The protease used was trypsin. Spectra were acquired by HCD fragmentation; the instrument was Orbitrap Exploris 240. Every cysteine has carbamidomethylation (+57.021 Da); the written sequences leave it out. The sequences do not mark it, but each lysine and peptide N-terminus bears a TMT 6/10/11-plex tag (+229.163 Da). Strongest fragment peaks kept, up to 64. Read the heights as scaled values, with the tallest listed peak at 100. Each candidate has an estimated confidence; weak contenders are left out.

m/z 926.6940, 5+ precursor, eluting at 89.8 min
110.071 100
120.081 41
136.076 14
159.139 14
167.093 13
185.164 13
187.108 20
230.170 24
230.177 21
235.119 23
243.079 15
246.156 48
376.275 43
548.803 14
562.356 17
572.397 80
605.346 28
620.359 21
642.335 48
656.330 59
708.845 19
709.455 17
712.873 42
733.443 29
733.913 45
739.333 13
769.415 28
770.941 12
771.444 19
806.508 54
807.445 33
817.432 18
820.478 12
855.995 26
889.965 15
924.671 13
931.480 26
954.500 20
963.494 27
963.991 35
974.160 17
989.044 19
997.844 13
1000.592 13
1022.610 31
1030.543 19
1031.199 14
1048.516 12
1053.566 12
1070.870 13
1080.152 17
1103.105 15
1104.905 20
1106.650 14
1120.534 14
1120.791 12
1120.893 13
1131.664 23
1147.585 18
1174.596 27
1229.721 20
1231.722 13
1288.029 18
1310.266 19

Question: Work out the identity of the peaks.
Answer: y1 +K (376.28), y3 +PV (572.40), y4 +H (709.46), y5 +P (806.51), y7 +GH (1000.59), y13^2 (770.94), y14^2 +V (820.48), y15^2 +A (856.00), y17^2 +HE (989.04), y18^2 +E (1053.57), y19^2 +V (1103.11), b5 (817.43), b6 +N (931.48), b7 +V (1030.54), b9 +SG (1174.60), b10^2 +H (656.33), b11^2 +L (712.87), b12^2 +L (769.42), b16^2 (963.49), b30^3 (1120.89), b15-H2O^2 (889.97), b20-H2O^2 (1147.59), VS internal (187.11), HP internal (235.12), imm(H) (110.07), cleaved tag (230.17), y13^2 iso1 (771.44), b16^2 iso1 (963.99)

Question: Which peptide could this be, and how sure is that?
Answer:
1. IDDMLNVSGHLLSTAEVESALVEHEAVAEAAVVGHPHPVK (very strong, 99%)